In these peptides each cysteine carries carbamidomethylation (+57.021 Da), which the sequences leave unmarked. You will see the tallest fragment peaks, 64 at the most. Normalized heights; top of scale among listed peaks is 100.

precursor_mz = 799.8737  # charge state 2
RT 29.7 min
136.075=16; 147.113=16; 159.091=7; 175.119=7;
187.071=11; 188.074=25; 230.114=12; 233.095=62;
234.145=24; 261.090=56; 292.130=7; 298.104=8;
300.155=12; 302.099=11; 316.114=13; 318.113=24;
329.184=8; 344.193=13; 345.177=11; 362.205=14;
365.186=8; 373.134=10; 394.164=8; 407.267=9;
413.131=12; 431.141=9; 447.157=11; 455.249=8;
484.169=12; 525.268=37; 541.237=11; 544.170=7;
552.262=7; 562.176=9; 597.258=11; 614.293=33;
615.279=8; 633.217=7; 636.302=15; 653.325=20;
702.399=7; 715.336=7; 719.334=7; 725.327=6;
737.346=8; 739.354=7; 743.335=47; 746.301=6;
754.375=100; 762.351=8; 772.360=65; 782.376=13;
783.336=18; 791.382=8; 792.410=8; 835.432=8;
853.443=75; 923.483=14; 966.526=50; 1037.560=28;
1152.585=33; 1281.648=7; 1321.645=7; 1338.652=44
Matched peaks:
- 754.38: y6
- 853.44: y7
- 233.10: a2
- 261.09: b2
- 966.53: y8
- 1338.65: y12
- 525.27: y4
- 1152.59: y10
- 1037.56: y9
- 234.15: y2
- 318.11: b3
- 653.33: y5
- 136.08: Imm-Y
- 147.11: y1
- 636.30: y5-NH3
- 362.21: y3
- 316.11: internal-EGE
- 344.19: y3-H2O
- 300.16: internal-DAL
- 230.11: internal-TQ
- 187.07: internal-EG
- 302.10: internal-GED
- 447.16: b4
- 345.18: y3-NH3
- 373.13: internal-GEDA
- 562.18: b5
- 431.14: internal-EGED
- 298.10: internal-EGE-H2O
- 329.18: internal-VTQ
- 835.43: y7-H2O
- 737.35: y6-NH3
- 292.13: internal-QY
- 544.17: b5-H2O
- 1281.65: y11
- 633.22: b6
- 1321.65: y12-NH3
- 746.30: b7
Match: MEGEDALVTQYQSK
Estimated confidence: firm
Modified residues: none
Molecular formula: C67H107N17O26S
Theoretical neutral mass: 1597.7294 Da
Mass error: +2.2 ppm
Cleavages seen: 12 of 13
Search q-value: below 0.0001
Species: Homo sapiens
Neutral mass: 1597.733 Da
Order not fixed by the main ion series: M1-E2

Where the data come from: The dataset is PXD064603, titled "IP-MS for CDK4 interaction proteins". The sample comes from Homo sapiens. Digestion of the proteins employed trypsin. The spectra come from Orbitrap Fusion Lumos, and fragmentation was by HCD.